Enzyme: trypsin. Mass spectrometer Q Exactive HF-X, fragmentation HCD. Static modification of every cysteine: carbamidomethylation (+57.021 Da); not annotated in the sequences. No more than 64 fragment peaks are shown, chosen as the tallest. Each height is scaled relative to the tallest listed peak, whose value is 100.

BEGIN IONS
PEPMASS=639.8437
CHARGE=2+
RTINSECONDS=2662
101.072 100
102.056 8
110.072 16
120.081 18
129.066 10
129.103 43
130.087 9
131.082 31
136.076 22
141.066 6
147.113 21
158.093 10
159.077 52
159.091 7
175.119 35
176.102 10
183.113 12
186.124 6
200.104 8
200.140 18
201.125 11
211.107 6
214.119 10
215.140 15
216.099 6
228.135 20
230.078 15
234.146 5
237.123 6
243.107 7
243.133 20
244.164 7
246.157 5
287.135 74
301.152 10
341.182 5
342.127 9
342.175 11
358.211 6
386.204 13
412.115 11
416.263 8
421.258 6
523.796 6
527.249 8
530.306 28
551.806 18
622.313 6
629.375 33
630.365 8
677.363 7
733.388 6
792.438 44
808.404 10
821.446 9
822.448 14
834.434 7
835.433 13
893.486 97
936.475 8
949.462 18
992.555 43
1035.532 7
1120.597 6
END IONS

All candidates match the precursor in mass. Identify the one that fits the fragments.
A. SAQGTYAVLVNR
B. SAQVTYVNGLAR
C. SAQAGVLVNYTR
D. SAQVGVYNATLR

Select B (SAQVTYVNGLAR). b and y ions matched: 5 for A, 11 for B, 5 for C and 7 for D.

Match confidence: confident, 99%
Peaks accounted for: 101.07: imm(Q); 893.49: y8; 287.14: b3; 159.08: b2; 792.44: y7; 992.56: y9; 175.12: y1; 629.38: y6; 131.08: a2; 530.31: y5; 136.08: imm(Y); 228.14: internal QV; 551.81: y10-18^2; 200.14: internal QV-28; 386.20: b4; 183.11: internal VT-18; 201.13: internal VT; 214.12: internal VN; 158.09: y1-17; 416.26: y4; 200.10: internal AQ; 358.21: a4; 141.07: b2-18; 186.12: internal VN-28; 246.16: y2